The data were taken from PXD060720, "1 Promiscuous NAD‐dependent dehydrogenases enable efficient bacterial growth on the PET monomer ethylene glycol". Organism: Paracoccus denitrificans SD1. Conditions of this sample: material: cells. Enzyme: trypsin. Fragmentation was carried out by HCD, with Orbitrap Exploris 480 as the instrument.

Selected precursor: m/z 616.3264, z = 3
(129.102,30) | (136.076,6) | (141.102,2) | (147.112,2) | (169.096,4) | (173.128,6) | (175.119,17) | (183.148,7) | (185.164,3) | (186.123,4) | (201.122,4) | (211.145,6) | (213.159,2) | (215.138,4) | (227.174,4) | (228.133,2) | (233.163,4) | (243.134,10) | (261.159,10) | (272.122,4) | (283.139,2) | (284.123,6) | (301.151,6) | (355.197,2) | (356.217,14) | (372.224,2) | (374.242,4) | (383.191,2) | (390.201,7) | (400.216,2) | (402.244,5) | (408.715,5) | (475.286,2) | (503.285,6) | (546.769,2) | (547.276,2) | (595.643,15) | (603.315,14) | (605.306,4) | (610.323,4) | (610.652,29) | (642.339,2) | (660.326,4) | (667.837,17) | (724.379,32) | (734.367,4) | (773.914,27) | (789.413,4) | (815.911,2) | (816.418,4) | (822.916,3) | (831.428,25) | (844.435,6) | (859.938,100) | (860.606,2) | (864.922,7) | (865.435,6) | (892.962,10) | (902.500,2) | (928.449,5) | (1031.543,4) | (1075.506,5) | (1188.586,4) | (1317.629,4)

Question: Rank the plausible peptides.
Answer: KGDVIEIFEREEVQR (near certain)

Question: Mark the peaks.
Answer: 175.119 (y1), 402.244 (y3), 660.326 (y5), 816.418 (y6), 408.715 (y6++), 546.769 (y8++), 603.315 (y9++), 667.837 (y10++), 724.379 (y11++), 773.914 (y12++), 831.428 (y13++), 859.938 (y14++), 186.123 (b2), 301.151 (b3), 400.216 (b4), 642.339 (b6), 902.500 (b8), 1031.543 (b9), 928.449 (y7-NH3), 1075.506 (y8-NH3), 1188.586 (y9-NH3), 1317.629 (y10-NH3), 822.916 (y13-NH3++), 169.096 (b2-NH3), 283.139 (b3-H2O), 284.123 (b3-NH3), 383.191 (b4-NH3), 372.224 (a4), 610.323 (precursor-H2O+++), 610.652 (precursor-NH3+++), 185.164 (int(VI-CO)), 213.159 (int(VI)), 215.138 (int(IE-CO)), 228.133 (int(VQ)), 233.163 (int(IF-CO)), 243.134 (int(IE)), 261.159 (int(IF)), 272.122 (int(GDV)), 356.217 (int(IEI)), 390.201 (int(EIF)), 503.285 (int(IEIF)), 547.276 (y8++ iso1)

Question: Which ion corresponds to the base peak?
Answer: Ion y14++ is the peak at m/z 859.938: the last 14 residues (GDVIEIFEREEVQR), charge 2+.

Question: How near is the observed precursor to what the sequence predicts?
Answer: Since the calculated m/z is 616.3268, the error works out to -0.6 ppm.

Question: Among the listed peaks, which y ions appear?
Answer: y1, y3, y5, y6, y8, y9, y10, y11, y12, y13 and y14.